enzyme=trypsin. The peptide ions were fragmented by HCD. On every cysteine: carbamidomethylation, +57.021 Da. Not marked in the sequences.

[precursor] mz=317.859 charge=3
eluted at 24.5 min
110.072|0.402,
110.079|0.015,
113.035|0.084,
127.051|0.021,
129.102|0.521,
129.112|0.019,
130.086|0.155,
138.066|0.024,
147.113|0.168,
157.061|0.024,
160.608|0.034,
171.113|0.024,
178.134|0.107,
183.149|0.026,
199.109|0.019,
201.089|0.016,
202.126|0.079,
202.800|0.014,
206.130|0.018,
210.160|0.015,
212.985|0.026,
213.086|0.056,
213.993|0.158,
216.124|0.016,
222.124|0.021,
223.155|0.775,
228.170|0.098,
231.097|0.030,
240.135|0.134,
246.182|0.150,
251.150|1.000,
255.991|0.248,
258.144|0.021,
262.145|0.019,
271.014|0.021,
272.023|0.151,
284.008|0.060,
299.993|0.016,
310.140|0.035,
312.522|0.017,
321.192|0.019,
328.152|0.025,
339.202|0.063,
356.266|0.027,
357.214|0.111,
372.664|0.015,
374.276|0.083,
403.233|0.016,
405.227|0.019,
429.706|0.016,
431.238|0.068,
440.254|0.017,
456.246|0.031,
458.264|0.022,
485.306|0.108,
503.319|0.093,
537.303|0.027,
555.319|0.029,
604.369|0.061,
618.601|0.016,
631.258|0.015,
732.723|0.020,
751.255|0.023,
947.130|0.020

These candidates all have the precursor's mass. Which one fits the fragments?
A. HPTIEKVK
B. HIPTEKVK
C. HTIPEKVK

Answer: B (HIPTEKVK). The number of matched b and y ions is 5 for A, 7 for B and 5 for C.

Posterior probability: 99%
Assignments: y(1) 147.113, y(2) 246.182, y(3) 374.276, y(4) 503.319, y(5) 604.369, y(5)+++ 202.126, b(2) 251.150, b(7)++ 403.233, y(1)-H2O 129.102, y(1)-NH3 130.086, y(2)-H2O 228.170, y(3)-H2O 356.266, y(4)-H2O 485.306, b(4)-H2O 431.238, b(4)-H2O++ 216.124, a(2) 223.155, internal PT-CO 171.113, internal PT 199.109, internal TE-H2O 213.086, internal TE 231.097, internal EK-H2O 240.135, internal EK 258.144, internal PTE-H2O 310.140, internal PTE 328.152, internal EKV-H2O 339.202, internal EKV 357.214, internal PTEK 456.246, internal TEKV 458.264, Imm-H 110.072